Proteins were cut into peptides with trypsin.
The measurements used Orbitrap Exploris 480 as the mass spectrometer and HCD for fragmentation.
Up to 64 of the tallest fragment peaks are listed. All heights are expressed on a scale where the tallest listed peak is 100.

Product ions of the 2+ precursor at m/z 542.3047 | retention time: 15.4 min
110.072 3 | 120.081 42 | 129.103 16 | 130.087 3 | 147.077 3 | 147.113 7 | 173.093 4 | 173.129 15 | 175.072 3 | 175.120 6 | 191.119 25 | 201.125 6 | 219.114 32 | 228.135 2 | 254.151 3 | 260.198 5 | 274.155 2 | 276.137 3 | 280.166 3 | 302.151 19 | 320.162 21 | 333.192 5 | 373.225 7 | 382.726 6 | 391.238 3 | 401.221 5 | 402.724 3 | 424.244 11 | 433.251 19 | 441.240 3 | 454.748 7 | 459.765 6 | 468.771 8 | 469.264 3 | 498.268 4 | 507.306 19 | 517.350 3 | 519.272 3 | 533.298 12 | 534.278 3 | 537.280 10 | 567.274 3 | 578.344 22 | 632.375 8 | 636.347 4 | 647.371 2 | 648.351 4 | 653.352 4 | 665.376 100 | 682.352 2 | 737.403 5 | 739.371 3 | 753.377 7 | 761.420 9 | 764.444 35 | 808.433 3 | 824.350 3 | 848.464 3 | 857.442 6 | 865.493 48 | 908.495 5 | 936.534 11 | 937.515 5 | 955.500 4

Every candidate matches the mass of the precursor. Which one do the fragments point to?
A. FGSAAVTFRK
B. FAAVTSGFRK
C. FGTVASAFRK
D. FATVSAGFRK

D - FATVSAGFRK. Ion matches (b and y): 3 for A, 7 for B, 3 for C and 13 for D.

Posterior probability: 0.99
Explained peaks:
147.11,y1
507.31,y4
578.34,y5
665.38,y6
333.19,y6 2+
764.44,y7
382.73,y7 2+
865.49,y8
433.25,y8 2+
936.53,y9
468.77,y9 2+
219.11,b2
320.16,b3
129.10,y1-H2O
130.09,y1-NH3
647.37,y6-H2O
648.35,y6-NH3
848.46,y8-NH3
424.24,y8-H2O 2+
459.77,y9-H2O 2+
302.15,b3-H2O
401.22,b4-H2O
191.12,a2
533.30,precursor-H2O 2+
173.09,AT internal
173.13,TV-CO internal
201.13,TV internal
276.14,AGF internal
120.08,imm(F)